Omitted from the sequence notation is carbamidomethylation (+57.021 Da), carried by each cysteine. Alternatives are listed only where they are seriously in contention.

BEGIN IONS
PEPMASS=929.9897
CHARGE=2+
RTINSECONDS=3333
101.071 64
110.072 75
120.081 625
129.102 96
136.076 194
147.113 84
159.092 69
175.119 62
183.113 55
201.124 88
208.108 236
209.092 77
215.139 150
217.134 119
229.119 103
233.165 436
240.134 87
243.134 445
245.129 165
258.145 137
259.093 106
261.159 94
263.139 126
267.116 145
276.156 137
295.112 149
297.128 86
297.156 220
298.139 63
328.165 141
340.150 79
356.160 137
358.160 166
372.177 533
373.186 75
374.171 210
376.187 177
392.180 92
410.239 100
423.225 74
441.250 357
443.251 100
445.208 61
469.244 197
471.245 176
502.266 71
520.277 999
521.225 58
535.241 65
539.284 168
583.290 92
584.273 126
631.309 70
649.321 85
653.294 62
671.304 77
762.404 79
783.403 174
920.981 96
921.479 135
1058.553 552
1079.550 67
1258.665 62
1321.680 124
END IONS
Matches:
1) QPFIDSIPAQLEPFEK: fairly confident
Molecular formula: C87H131N19O26; Explained intensity: 70%; Neutral mass: 1857.965 Da; Order not fixed by the main ion series: Q1-F3, I4-D5, S6-I7, P8-Q10
Assignments: [(101.071, "a1"), (120.081, "imm. F"), (129.102, "y1-18"), (147.113, "y1"), (183.113, "internal SI-18"), (201.124, "internal SI"), (208.108, "b2-18"), (209.092, "b2-17"), (215.139, "internal LE-28"), (217.134, "internal PF-28"), (229.119, "internal ID"), (233.165, "internal FI-28"), (243.134, "internal LE"), (245.129, "internal PF"), (258.145, "y2-18"), (261.159, "internal FI"), (276.156, "y2"), (297.156, "internal PAQ"), (356.160, "b3-17"), (373.186, "b3"), (374.171, "internal EPF"), (376.187, "internal FID"), (410.239, "internal IPAQ"), (423.225, "y3"), (469.244, "b4-17"), (502.266, "y4-18"), (520.277, "y4"), (539.284, "internal PAQLE"), (583.290, "b5-18"), (584.273, "b5-17"), (631.309, "y5-18"), (649.321, "y5"), (671.304, "b6-17"), (762.404, "y6"), (783.403, "b7-18"), (920.981, "parent-18^2+"), (921.479, "parent-17^2+"), (1058.553, "y9"), (1079.550, "b10-18"), (1258.665, "y11"), (1321.680, "b12-18")]

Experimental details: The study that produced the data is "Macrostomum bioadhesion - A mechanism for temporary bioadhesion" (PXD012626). The sample was sourced from Macrostomum lignano. The sample: strain: DV1; material: tail tissue; extract: deglycosylated. The proteins were cleaved with trypsin. Recorded with HCD fragmentation (instrument: Q Exactive).